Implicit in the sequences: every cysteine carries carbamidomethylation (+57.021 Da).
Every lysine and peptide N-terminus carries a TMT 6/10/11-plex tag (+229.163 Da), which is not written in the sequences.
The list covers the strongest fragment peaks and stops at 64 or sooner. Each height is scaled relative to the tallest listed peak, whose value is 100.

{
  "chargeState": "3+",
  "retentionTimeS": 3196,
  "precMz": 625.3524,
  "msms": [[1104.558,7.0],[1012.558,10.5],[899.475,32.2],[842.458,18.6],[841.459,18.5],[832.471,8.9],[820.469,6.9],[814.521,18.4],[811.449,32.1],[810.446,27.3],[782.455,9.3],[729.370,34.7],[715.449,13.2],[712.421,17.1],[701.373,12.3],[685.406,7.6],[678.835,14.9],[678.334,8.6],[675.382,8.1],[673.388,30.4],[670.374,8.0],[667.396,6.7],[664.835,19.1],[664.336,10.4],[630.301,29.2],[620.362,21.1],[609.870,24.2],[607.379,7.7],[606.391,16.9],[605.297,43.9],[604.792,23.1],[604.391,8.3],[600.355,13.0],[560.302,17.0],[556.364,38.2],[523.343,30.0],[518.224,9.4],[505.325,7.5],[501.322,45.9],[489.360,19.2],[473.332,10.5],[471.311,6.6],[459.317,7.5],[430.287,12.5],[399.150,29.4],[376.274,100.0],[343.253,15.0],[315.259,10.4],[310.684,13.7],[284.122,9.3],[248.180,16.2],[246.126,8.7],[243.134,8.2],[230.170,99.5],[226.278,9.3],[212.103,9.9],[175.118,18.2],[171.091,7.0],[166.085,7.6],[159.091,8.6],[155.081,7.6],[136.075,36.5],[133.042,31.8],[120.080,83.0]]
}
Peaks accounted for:
376.274 y1
620.362 y3
310.684 y3++
630.301 b4
729.370 b5
842.458 b6
899.475 b7
1012.558 b8
556.364 y3-CH4SO
685.406 y4-CH4SO
701.373 a5
230.170 tag ion
ID: DNNGVIGLLEPM[Oxidation]K, probability 0.99
Modified residues: oxidation on M12
Molecular formula: C76[13C]8H142N18[15N]2O25S
Monoisotopic mass: 1873.0385 Da
Precursor error: -1.7 ppm
Intensity explained: 32%
Backbone bonds with an ion: 7 of 12
Source protein: Regulator of chromosome condensation (RCC1, P18754)
Position in protein: 148-160
Species: Homo sapiens
Precursor neutral mass: 1873.035 Da
Residues the ladder does not order: D1-G4, L9-E10, P11-M12

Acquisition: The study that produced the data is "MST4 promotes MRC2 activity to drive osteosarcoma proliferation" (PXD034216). Sample origin: Homo sapiens. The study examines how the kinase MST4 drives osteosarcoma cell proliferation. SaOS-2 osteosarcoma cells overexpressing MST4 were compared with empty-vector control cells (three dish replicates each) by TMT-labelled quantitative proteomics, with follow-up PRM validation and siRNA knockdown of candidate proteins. The sample: strain: SaOS-2; material: osteosarcoma cells; tmt mix: MST4 overexpression and empty vector control, three replicates each. Digest: trypsin. MS2 spectra: HCD, acquired on Orbitrap Fusion.